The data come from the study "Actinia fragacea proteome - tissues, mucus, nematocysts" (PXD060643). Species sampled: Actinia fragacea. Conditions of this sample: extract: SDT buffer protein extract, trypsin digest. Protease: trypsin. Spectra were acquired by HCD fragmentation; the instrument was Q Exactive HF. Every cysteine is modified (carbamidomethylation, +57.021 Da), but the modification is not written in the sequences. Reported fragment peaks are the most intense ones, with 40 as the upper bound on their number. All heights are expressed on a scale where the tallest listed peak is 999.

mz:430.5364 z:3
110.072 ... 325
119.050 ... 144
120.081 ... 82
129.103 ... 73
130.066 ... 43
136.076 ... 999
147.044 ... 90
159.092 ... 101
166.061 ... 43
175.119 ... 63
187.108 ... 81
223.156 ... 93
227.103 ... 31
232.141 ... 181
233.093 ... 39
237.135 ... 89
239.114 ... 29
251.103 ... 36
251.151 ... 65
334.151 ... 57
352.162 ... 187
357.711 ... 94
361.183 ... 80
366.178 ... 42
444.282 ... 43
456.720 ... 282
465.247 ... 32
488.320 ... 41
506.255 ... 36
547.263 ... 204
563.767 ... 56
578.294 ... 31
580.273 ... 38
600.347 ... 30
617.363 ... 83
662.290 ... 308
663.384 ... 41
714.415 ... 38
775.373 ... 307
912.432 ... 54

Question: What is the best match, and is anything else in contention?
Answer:
1. YDVHIDWEGR (0.99)

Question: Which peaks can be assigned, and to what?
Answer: imm(H) at 110.072, imm(Y) at 136.076, imm(W) at 159.092, y1 at 175.119, int. HI-CO at 223.156, y2 at 232.141, int. VH at 237.135, a2 at 251.103, int. HI at 251.151, int. DVH at 352.162, y3 at 361.183, int. HID at 366.178, y7(2+) at 456.720, int. DVHI at 465.247, y8(2+) at 506.255, y4 at 547.263, y9(2+) at 563.767, y5 at 662.290, y6 at 775.373, y7 at 912.432

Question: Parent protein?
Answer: Fasciclin-2-like isoform X1 (LOC116302270, A0A6P8ILU3, Actinia tenebrosa), residues 192 to 201.

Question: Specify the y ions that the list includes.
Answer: y1, y2, y3, y4, y5, y6, y7, y8 and y9.

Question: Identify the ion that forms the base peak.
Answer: m/z 136.076 = imm(Y); the immonium ion of tyrosine.